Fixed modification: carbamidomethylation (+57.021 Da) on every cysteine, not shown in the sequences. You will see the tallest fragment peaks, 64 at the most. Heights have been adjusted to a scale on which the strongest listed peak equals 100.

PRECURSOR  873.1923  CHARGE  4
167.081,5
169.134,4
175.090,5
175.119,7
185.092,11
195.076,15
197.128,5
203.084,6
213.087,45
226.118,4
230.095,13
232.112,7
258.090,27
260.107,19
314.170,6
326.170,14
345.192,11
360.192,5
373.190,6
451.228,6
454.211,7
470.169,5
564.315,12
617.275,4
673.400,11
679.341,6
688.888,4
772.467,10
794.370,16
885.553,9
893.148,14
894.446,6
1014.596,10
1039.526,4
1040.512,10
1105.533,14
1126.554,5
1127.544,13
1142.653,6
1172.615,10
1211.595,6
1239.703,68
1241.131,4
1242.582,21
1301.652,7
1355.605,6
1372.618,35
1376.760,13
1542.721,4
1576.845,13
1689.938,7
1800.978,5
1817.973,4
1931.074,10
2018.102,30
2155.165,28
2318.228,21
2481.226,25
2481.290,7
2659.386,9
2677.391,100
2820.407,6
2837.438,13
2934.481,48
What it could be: {"ETLPDPCPVYYHSLQLAEHPQELVSQIGLR": "99%"}
Chemical formula: C156H241N41O48S | Precursor error: +0.1 ppm | Bond coverage: 19 of 29 | Order not fixed by the main ion series: E1-D5, P8-V9, A17-E18, S25-L29
Fragment matches: y1 at 175.119, y6 at 673.400, y7 at 772.467, y8 at 885.553, y9 at 1014.596, y10 at 1142.653, y11 at 1239.703, y12 at 1376.760, y12 2+ at 688.888, y14 at 1576.845, y15 at 1689.938, y16 at 1817.973, y17 at 1931.074, y18 at 2018.102, y19 at 2155.165, y20 at 2318.228, y21 at 2481.290, y23 at 2677.391, y23 3+ at 893.148, y24 at 2837.438, y25 at 2934.481, y16-NH3 at 1800.978, y23-H2O at 2659.386, y24-NH3 at 2820.407, b2-H2O at 213.087, b3-H2O at 326.170, internal PV-CO at 169.134, internal PV at 197.128, internal PQ at 226.118, internal PC-CO at 230.095, internal PC at 258.090, internal LAE at 314.170, internal PVY at 360.192, internal LAEH at 451.228, internal PCPV at 454.211, internal PDPC at 470.169, internal PCPVY at 617.275

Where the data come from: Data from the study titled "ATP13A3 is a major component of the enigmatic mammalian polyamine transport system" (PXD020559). This sample is of Cricetulus griseus origin. The study asks why mutant Chinese hamster ovary cells (CHO-MG) take up less polyamine and resist the polyamine synthesis inhibitor MGBG. Label-free membrane proteomics compared four biological replicates each of wild-type CHO and CHO-MG cells, alongside genome sequencing and knockdown or complementation of ATP13A3. Sample details: strain: CHO cells; material: cells; extract: membrane fraction. The protease here was trypsin. Data acquired on Q Exactive HF. Where isotope peaks gave a fragment's charge, it was converted to its singly charged m/z.